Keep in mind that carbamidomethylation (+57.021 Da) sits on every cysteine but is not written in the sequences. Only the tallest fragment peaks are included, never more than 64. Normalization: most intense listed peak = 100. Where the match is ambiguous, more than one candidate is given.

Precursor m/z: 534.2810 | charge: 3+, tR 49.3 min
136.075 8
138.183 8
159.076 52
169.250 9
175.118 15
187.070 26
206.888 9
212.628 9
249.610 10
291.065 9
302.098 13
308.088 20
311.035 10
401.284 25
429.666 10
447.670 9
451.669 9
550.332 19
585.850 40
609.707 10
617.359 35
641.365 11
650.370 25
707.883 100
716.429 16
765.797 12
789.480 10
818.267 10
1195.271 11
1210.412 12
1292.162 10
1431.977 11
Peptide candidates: {"DADEANRIVTDLIR": 0.99}
PTMs: none
Molecular formula: C66H113N21O25
Mass error: -0.3 ppm
Backbone bonds with an ion: 8 of 13
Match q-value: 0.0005
From protein: Iron-sulfur cluster binding protein (MSMEI_0578, I7G3K6)
Species: Mycolicibacterium smegmatis
Observed mass: 1599.821 Da
Order not shown by the fragments: D1-A2, N6-I8, T10-D11
Fragment assignments:
136.075 8 unknown
138.183 8 unknown
159.076 52 a2
169.250 9 unknown
175.118 15 y1
187.070 26 b2
206.888 9 unknown
212.628 9 unknown
249.610 10 unknown
291.065 9 unknown
302.098 13 b3
308.088 20 unknown
311.035 10 unknown
401.284 25 y3
429.666 10 unknown
447.670 9 unknown
451.669 9 unknown
550.332 19 y9²⁺
585.850 40 y10²⁺
609.707 10 unknown
617.359 35 y5
641.365 11 y11-H2O²⁺
650.370 25 y11²⁺
707.883 100 y12²⁺
716.429 16 y6
765.797 12 unknown
789.480 10 unknown
818.267 10 unknown
1195.271 11 unknown
1210.412 12 unknown
1292.162 10 unknown
1431.977 11 unknown

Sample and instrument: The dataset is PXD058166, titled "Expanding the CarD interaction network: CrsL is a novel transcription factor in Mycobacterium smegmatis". The sample was prepared from Mycolicibacterium smegmatis. Recorded for this sample: material: cells; genotype: CarD-FLAG; treatment: anhydrotetracycline induction; dose: 1 ng/mL anhydrotetracycline; time: stationary phase (24 h); medium: Middlebrook 7H9 with 0.2% glycerol and 0.05% Tween 80; extract: anti-FLAG immunoprecipitation eluate. Protein digestion was performed with trypsin. How were the spectra acquired? On Orbitrap Fusion Lumos, using HCD.